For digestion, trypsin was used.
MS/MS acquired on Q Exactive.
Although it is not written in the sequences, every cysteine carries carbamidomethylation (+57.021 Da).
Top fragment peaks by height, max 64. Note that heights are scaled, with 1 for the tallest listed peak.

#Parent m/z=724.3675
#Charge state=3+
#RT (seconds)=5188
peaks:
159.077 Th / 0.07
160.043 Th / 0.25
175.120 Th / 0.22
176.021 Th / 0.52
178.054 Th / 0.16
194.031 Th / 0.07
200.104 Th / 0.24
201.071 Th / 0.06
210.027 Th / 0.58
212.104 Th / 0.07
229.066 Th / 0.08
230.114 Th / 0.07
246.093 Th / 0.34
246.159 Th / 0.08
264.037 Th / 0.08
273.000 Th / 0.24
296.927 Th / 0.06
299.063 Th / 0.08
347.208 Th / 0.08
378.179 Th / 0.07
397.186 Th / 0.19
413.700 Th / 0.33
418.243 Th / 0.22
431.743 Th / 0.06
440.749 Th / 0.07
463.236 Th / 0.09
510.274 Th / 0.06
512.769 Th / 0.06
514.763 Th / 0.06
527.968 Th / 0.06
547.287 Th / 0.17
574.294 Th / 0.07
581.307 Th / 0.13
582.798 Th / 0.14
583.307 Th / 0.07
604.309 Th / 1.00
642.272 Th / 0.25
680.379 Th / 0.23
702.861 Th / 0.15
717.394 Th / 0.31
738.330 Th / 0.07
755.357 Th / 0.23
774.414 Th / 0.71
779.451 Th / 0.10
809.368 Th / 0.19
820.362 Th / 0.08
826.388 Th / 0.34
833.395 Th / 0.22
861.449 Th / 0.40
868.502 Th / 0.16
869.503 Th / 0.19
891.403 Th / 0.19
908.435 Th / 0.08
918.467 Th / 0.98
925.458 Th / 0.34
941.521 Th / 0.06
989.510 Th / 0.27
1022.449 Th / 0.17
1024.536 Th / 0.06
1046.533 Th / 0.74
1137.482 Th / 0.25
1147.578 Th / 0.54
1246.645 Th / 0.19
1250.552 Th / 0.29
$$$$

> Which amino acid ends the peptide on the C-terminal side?
Arginine, R.

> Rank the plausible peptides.
MNPNGQIAVVTGAGSGLGEATAR
Posterior probability: 99%

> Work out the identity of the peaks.
604.309,y(6)
918.467,y(10)
1046.533,y(12)
774.414,y(8)
1147.578,y(13)
861.449,y(9)
246.093,b(2)
925.458,b(9)
826.388,b(8)
717.394,y(7)
989.510,y(11)
642.272,b(6)
755.357,b(7)
175.120,y(1)
418.243,y(4)
809.368,b(8)-NH3
1246.645,y(14)
397.186,int. PNGQ
547.287,y(5)
581.307,int. PNGQIA
908.435,b(9)-NH3
246.159,y(2)
347.208,y(3)
229.066,b(2)-NH3
159.077,int. TG
212.104,int. NP
738.330,b(7)-NH3
574.294,y(13)²⁺
230.114,int. TGA
1024.536,b(10)
510.274,int. PNGQI
514.763,y(12)-H2O²⁺

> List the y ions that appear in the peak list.
y1, y2, y3, y4, y5, y6, y7, y8, y9, y10, y11, y12, y13 and y14.

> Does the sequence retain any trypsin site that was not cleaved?
Missed sites: 0.

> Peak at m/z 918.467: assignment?
The peak at m/z 918.467 is y(10): the last 10 residues (GSGLGEATAR), charge 1+.